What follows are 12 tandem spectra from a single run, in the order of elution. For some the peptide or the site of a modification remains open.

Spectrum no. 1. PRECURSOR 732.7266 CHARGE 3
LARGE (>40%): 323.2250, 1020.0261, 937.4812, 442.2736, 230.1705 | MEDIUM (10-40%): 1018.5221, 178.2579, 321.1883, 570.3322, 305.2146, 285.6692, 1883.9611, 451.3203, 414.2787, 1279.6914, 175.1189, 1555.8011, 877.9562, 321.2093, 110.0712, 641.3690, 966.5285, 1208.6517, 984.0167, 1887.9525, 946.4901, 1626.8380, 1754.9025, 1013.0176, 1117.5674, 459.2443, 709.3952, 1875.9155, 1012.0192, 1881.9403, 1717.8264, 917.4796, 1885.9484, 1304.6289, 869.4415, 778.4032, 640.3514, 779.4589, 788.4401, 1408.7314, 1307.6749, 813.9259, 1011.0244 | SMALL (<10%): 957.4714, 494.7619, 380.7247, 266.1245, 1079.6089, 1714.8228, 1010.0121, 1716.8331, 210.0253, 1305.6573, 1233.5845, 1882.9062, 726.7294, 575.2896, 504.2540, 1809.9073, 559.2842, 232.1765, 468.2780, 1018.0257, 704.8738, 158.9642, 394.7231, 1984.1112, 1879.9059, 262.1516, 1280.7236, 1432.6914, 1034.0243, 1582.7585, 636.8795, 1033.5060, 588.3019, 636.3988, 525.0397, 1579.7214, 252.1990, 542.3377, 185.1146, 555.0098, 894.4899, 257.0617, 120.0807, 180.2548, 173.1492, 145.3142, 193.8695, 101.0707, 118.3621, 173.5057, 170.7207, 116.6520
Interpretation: unknown

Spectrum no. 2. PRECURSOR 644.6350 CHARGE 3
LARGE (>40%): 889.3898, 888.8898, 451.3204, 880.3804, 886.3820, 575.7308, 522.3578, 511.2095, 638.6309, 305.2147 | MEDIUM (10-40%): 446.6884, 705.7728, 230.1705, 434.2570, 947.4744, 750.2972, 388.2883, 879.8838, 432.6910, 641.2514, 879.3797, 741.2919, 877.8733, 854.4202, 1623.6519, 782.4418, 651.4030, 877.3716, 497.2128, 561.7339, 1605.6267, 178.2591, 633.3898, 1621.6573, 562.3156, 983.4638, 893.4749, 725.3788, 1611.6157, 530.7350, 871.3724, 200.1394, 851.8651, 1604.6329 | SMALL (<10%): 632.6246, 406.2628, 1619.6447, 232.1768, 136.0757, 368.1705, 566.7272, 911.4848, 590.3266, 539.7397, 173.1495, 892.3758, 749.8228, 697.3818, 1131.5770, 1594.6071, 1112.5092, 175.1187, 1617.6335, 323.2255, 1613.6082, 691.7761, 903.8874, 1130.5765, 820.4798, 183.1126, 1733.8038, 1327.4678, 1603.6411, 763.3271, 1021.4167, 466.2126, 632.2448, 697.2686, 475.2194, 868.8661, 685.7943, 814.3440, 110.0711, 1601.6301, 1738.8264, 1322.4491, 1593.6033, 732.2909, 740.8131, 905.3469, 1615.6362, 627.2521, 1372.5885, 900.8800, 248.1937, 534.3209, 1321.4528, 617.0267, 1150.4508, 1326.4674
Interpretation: [+304.2071]-EQYEEEMEAK[+304.2071] with a calcium ion in place of two protons (+37.947 Da); the site is not settled
Estimated confidence: 0.90
Protein match: Myosin-6 (Myh6, Q02566)
Protein's organism: Mus musculus
Annotation: 451.3204 y1, 522.3578 y2, 638.6309 prec-H2O^3, 305.2147 tag ion, 434.2570 b1, 782.4418 y4, 651.4030 y3, 633.3898 y3-H2O, 562.3156 b2, 893.4749 y5-H2O, 725.3788 b3, 406.2628 a1, 136.0757 imm(Y), 911.4848 y5, 892.3758 b4, 749.8228 y9^2, 697.3818 a3, 1021.4167 b5, 685.7943 y8^2, 740.8131 y9-H2O^2, 534.3209 a2, 1150.4508 b6

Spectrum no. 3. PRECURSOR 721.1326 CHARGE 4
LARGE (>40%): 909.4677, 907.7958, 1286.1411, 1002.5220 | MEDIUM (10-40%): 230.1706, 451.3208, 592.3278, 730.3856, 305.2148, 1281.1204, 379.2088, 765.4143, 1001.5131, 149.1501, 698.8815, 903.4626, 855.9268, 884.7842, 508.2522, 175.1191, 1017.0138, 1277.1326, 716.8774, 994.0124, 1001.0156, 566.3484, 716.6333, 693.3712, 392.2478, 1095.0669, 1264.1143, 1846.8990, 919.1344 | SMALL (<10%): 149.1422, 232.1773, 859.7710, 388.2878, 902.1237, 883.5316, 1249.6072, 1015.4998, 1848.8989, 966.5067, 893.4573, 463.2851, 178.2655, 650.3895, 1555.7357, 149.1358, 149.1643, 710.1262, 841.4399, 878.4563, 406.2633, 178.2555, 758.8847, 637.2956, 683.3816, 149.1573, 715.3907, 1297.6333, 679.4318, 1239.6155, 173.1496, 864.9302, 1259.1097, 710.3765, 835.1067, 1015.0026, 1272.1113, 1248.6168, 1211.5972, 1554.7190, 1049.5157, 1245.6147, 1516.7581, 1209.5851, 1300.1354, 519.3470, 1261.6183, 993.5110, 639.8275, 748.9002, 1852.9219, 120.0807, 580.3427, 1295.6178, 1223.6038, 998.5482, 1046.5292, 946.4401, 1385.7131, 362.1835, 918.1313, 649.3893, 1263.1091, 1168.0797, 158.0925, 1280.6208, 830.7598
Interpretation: [+304.2071]-SAETE[-18.0106]K[+304.2071]EMANMK[+304.2071]EEFGR
Estimated confidence: 0.40
Not ruled out: [+304.2071]-SAETEK[+304.2071]E[-18.0106]MANMK[+304.2071]EEFGR (confidence 0.40); [+304.2071]-SAET[-18.0106]EK[+304.2071]EMANMK[+304.2071]EEFGR (confidence 0.10)
Protein match: Myosin-6 (Myh6, Q02566)
Protein's organism: Mus musculus
Annotation for the first candidate: 592.3278 b3, 730.3856 y13^3, 305.2148 tag ion, 379.2088 y3, 508.2522 y4, 175.1191 y1, 716.8774 prec-NH3^4, 716.6333 prec-H2O^4, 693.3712 b4, 392.2478 b1, 1095.0669 y13^2, 463.2851 b2, 841.4399 b10^2, 758.8847 y10^2, 637.2956 y5, 683.3816 b7^2, 835.1067 b14^3, 1516.7581 y10, 748.9002 b8^2, 120.0807 imm(F), 1385.7131 y9, 362.1835 y3-NH3, 158.0925 y1-NH3, 830.7598 y16^3

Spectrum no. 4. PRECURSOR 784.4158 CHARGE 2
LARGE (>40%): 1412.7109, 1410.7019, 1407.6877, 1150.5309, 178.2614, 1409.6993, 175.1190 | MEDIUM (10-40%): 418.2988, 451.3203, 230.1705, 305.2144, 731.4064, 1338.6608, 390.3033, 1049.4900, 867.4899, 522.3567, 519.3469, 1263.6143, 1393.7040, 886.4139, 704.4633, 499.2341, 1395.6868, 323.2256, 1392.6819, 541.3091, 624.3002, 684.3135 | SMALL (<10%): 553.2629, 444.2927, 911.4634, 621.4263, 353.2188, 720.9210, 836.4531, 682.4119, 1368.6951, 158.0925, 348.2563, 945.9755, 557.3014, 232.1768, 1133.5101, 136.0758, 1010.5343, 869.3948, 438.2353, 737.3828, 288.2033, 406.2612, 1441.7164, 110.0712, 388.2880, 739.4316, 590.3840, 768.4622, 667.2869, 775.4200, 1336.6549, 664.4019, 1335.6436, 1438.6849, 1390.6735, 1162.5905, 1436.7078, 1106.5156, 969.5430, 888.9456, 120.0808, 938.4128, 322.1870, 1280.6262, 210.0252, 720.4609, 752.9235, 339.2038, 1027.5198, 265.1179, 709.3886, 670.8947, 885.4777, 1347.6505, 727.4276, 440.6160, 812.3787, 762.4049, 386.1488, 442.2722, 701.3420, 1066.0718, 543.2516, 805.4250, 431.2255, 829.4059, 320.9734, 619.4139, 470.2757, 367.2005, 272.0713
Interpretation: [+304.2071]-ITYGQC[+57.0215]GD[-18.0106]VLR
Estimated confidence: 0.85
Monoisotopic mass: 1566.8149 Da
Bonds covered: 8 of 10
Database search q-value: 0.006
Annotation: 1150.5309 y10, 175.1190 y1, 418.2988 b1, 305.2144 tag ion, 390.3033 a1, 1049.4900 y9, 867.4899 b5, 519.3469 b2, 1393.7040 b10, 886.4139 y8, 541.3091 y5, 684.3135 y6-NH3, 682.4119 b3, 158.0925 y1-NH3, 1133.5101 y10-NH3, 136.0758 imm(Y), 869.3948 y8-NH3, 288.2033 y2, 739.4316 b4, 664.4019 b3-H2O, 1280.6262 b9, 1027.5198 b6, 812.3787 y7-NH3, 701.3420 y6, 829.4059 y7, 367.2005 internal-GD[-18.0106]VL

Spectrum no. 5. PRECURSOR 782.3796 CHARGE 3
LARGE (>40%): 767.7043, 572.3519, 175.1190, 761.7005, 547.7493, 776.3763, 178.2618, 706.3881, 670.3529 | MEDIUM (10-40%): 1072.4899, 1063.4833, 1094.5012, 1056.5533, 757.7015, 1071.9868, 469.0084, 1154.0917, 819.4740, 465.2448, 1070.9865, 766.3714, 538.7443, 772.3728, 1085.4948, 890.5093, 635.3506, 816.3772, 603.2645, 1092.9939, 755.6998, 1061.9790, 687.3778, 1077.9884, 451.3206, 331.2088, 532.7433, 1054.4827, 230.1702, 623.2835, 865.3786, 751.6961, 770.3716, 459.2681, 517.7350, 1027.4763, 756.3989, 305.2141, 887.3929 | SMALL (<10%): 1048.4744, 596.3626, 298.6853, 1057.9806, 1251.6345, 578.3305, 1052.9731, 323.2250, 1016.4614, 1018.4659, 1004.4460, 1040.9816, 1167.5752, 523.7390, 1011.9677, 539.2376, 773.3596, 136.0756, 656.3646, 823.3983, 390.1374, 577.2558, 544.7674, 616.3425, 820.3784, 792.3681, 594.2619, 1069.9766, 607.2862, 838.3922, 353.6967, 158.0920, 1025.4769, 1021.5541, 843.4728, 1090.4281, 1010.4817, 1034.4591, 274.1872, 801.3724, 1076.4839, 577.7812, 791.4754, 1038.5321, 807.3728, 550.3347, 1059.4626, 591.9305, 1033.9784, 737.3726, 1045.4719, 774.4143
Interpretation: no peptide assigned

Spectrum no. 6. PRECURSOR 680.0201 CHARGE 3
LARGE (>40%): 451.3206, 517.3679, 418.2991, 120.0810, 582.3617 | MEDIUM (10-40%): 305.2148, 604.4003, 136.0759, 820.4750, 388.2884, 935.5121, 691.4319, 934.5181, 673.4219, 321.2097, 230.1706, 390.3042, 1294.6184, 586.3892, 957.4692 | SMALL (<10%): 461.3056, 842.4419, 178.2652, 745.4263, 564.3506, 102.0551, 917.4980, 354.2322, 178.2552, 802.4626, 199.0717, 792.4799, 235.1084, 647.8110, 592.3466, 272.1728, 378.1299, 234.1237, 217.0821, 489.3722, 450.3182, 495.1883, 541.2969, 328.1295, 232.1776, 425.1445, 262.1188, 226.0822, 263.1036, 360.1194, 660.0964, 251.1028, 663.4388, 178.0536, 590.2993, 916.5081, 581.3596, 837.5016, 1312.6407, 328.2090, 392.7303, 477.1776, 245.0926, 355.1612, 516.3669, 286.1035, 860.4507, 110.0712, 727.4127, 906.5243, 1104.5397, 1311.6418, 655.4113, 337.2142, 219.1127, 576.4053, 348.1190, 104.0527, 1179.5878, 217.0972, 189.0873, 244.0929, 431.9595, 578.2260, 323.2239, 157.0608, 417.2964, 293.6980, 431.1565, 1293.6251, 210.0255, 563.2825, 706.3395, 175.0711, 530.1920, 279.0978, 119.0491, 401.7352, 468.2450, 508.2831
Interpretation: [+304.2071]-LVSSENFD[-18.0106]DYMK[+304.2071]
Estimated confidence: 0.50
Not ruled out: [+304.2071]-LVSSENFDD[-18.0106]YMK[+304.2071] (confidence 0.40)
Protein match: Fatty acid-binding protein, adipocyte (Fabp4, P04117)
Protein's organism: Mus musculus
Annotation for the first candidate: 451.3206 y1, 517.3679 b2, 418.2991 b1, 120.0810 imm(F), 582.3617 y2, 305.2148 tag ion, 604.4003 b3, 136.0759 imm(Y), 820.4750 b5, 691.4319 b4, 934.5181 b6, 673.4219 b4-H2O, 390.3042 a1, 586.3892 b3-H2O, 957.4692 y5, 842.4419 y4-H2O, 745.4263 y3, 564.3506 y2-H2O, 102.0551 imm(E), 917.4980 b6-NH3, 802.4626 b5-H2O, 199.0717 internal-SE-H2O, 792.4799 a5, 234.1237 internal-NF-CO, 217.0821 internal-SE, 489.3722 a2, 262.1188 internal-NF, 226.0822 internal-EN-H2O, 360.1194 internal-FD[-18.0106]D, 251.1028 internal-DY-CO, 663.4388 a4, 916.5081 b6-H2O, 245.0926 internal-FD[-18.0106], 860.4507 y4, 727.4127 y3-H2O, 906.5243 a6, 1104.5397 y6, 576.4053 a3, 104.0527 imm(M), 217.0972 internal-FD[-18.0106]-CO, 189.0873 internal-SE-CO, 244.0929 internal-EN, 157.0608 internal-SS-H2O, 1293.6251 b9, 175.0711 internal-SS, 279.0978 internal-DY

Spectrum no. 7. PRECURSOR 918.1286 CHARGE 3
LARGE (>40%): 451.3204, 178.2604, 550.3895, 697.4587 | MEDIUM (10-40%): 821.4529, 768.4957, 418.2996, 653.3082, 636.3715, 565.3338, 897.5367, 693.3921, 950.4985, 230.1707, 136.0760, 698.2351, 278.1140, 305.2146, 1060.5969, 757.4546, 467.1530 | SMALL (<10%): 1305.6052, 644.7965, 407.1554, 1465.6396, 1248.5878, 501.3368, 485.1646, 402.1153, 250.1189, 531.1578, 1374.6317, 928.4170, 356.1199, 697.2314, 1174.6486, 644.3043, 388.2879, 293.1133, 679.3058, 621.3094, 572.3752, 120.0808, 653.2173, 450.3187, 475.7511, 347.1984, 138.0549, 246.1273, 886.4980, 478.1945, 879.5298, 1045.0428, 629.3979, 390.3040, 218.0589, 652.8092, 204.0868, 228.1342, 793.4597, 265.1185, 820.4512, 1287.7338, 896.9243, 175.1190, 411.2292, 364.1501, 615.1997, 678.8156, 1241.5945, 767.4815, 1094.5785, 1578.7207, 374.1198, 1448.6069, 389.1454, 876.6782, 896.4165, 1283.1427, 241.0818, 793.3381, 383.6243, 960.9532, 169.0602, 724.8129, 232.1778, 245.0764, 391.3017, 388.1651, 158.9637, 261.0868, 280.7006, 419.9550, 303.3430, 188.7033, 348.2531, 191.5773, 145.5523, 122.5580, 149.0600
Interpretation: [+304.2071]-LM[+15.9949]AGQED[-18.0106]SNGC[+57.0215]INYEAFVK[+304.2071]
Estimated confidence: 0.55
Not ruled out: [+304.2071]-LM[+15.9949]AGQEDS[-18.0106]NGC[+57.0215]INYEAFVK[+304.2071] (confidence 0.35)
Protein match: Myosin light chain 3 (Myl3, P09542)
Protein's organism: Mus musculus
Annotation for the first candidate: 451.3204 y1, 550.3895 y2, 697.4587 y3, 821.4529 b5, 768.4957 y4, 418.2996 b1, 636.3715 b3, 565.3338 b2, 897.5367 y5, 693.3921 b4, 950.4985 b6, 136.0760 imm(Y), 278.1140 internal-NY, 305.2146 tag ion, 1060.5969 y6, 757.4546 b5-CH4SO, 1305.6052 b10, 407.1554 internal-NYE, 1465.6396 b11, 1248.5878 b9, 501.3368 b2-CH4SO, 250.1189 internal-NY-CO, 356.1199 internal-D[-18.0106]SNG, 1174.6486 y7, 293.1133 internal-YE, 572.3752 b3-CH4SO, 120.0808 imm(F), 886.4980 b6-CH4SO, 478.1945 internal-NYEA, 879.5298 y5-H2O, 629.3979 b4-CH4SO, 390.3040 a1, 218.0589 internal-GC[+57.0215], 228.1342 internal-IN, 793.4597 a5, 265.1185 internal-YE-CO, 1287.7338 y8, 364.1501 internal-YEA, 1578.7207 b12, 1448.6069 b11-NH3, 389.1454 internal-NYE-H2O, 388.1651 internal-C[+57.0215]IN

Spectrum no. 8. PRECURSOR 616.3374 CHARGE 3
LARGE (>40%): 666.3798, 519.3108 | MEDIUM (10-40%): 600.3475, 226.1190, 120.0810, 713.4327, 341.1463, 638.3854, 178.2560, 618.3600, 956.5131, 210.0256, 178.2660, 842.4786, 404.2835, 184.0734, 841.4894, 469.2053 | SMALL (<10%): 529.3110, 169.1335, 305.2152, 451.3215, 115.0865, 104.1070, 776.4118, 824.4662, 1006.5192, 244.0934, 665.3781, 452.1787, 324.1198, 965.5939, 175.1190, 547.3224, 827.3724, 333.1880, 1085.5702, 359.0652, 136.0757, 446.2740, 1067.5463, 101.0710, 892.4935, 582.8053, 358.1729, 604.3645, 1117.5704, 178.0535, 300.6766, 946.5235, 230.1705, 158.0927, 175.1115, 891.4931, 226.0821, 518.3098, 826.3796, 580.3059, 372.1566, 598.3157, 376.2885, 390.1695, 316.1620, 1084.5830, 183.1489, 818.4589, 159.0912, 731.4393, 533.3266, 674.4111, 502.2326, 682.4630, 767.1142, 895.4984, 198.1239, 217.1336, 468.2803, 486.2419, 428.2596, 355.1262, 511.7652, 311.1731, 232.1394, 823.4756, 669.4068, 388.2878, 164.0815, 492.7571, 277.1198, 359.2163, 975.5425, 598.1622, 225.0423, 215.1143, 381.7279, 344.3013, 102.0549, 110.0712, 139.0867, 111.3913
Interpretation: unidentified

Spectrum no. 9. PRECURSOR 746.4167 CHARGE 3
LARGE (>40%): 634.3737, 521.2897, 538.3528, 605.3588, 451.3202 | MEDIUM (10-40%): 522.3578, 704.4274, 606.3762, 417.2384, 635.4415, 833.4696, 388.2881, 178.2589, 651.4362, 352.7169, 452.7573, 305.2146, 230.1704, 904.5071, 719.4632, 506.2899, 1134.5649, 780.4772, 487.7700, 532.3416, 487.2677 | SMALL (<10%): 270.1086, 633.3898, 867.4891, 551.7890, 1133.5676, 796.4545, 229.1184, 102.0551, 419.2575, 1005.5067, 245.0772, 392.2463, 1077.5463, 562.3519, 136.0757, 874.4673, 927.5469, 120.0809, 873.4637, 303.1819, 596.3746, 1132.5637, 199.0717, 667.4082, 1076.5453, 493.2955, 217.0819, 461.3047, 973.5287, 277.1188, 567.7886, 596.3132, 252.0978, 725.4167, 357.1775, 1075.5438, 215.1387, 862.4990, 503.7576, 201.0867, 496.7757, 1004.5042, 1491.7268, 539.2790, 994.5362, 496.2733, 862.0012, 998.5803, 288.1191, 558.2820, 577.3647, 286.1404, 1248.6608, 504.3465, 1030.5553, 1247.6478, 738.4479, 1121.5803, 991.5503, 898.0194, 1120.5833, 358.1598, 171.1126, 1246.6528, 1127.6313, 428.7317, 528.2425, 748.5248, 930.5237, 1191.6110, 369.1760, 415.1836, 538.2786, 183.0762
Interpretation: [+304.2071]-NLTEE[-18.0106]MAGLDEIIAK[+304.2071]
Estimated confidence: 0.20
Not ruled out: [+304.2071]-NLTE[-18.0106]EMAGLDEIIAK[+304.2071] (confidence 0.15)
Annotation for the first candidate: 451.3202 y1, 522.3578 y2, 635.4415 y3, 305.2146 tag ion, 532.3416 b2, 633.3898 b3, 102.0551 imm(E), 419.2575 b1, 874.4673 b5 13C, 873.4637 b5, 1132.5637 b8, 1075.5438 b7, 1004.5042 b6, 504.3465 a2, 748.5248 y4

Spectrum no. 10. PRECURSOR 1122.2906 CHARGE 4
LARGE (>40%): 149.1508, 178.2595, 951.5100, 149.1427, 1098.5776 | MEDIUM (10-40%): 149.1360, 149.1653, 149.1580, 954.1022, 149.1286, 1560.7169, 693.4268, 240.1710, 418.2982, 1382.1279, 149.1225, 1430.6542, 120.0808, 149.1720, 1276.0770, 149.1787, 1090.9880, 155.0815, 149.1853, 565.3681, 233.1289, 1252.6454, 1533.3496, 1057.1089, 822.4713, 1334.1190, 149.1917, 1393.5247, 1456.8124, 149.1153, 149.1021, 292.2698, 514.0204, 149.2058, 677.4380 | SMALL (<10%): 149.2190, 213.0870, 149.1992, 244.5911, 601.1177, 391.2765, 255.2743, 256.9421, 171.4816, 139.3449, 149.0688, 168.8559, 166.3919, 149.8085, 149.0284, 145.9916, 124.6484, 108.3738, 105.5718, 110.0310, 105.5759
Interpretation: [+304.2071]-LFQEEFPGIPYPPDAAVEC[+57.0215]HRGEC[+57.0215]QSEGVLFFQGNR selected as M+1
Estimated confidence: 0.90
Monoisotopic mass: 4484.1279 Da
Bonds covered: 12 of 35
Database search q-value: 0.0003
Annotation: 951.5100 b5, 1098.5776 b6, 954.1022 y25^3, 1560.7169 y27^2, 693.4268 b3, 418.2982 b1, 1382.1279 y24^2, 1430.6542 y25^2, 120.0808 imm(F), 1276.0770 y22^2, 1090.9880 y18^2, 565.3681 b2, 1252.6454 b8, 822.4713 b4

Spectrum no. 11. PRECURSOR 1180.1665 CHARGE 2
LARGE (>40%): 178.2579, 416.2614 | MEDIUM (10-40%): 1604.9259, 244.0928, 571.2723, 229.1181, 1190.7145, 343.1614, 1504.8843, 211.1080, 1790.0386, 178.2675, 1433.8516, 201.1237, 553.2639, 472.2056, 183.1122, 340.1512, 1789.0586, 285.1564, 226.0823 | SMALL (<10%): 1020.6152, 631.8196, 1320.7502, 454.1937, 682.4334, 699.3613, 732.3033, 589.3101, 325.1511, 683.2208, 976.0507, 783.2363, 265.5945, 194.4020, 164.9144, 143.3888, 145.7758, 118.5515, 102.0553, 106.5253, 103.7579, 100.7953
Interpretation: EVENVAITALEGLK[+304.2071]GDLAGR
Estimated confidence: 0.90
Monoisotopic mass: 2358.3079 Da
Bonds covered: 7 of 19
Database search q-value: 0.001
Protein match: Creatine kinase S-type, mitochondrial (Ckmt2, Q6P8J7)
Protein's organism: Mus musculus
Annotation: 416.2614 y4, 1604.9259 y13, 571.2723 b5, 229.1181 b2, 1190.7145 y9, 343.1614 internal-VEN, 211.1080 b2-H2O, 201.1237 a2, 553.2639 b5-H2O, 472.2056 b4, 340.1512 b3-H2O, 1789.0586 y15, 285.1564 internal-NVA, 1020.6152 y7, 454.1937 b4-H2O, 325.1511 internal-VEN-H2O, 102.0553 a1

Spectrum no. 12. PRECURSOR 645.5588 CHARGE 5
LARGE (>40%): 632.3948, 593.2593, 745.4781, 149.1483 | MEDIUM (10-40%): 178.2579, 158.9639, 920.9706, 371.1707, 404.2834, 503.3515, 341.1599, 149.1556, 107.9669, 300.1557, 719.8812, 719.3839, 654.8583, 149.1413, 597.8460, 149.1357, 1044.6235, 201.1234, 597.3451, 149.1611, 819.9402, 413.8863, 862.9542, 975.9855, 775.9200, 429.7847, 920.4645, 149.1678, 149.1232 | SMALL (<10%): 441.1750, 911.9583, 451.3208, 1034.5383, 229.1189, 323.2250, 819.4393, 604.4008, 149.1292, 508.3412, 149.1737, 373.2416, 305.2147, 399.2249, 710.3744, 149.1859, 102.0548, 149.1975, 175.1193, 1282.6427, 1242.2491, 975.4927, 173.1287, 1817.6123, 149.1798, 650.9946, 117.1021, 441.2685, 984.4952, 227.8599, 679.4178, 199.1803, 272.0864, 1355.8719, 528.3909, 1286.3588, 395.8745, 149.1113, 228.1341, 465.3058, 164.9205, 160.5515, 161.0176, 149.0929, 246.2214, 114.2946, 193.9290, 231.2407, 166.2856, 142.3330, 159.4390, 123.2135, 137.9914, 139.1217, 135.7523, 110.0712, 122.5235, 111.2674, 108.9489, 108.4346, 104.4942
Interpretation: [+304.2071]-VVELLADIVQN[+0.9840]SSLEDSQIEK[+304.2071]ER
Estimated confidence: 0.40
Annotation: 632.3948 b3, 745.4781 b4, 404.2834 b1, 503.3515 b2, 300.1557 internal-LAD, 719.8812 y9^2 13C, 719.3839 y9^2, 654.8583 y8^2, 597.8460 y7^2 13C, 1044.6235 b7, 597.3451 y7^2, 862.9542 y12^2, 975.9855 y14-NH3^2, 775.9200 y10^2, 920.4645 y13^2, 911.9583 y13-NH3^2, 819.4393 y11^2, 604.4008 a3, 305.2147 tag ion, 399.2249 internal-ADIV, 710.3744 y9-H2O^2, 102.0548 imm(E), 175.1193 y1, 975.4927 y14-H2O^2, 984.4952 y14^2

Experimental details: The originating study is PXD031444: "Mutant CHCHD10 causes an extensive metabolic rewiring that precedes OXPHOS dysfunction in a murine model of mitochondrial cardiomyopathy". Sample species: Mus musculus. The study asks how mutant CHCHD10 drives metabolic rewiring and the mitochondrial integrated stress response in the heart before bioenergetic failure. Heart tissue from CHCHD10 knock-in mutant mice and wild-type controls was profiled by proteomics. Sample conditions: material: heart. For digestion, trypsin was used. The fragmentation method was HCD, and the measurements were made on Orbitrap Fusion Lumos.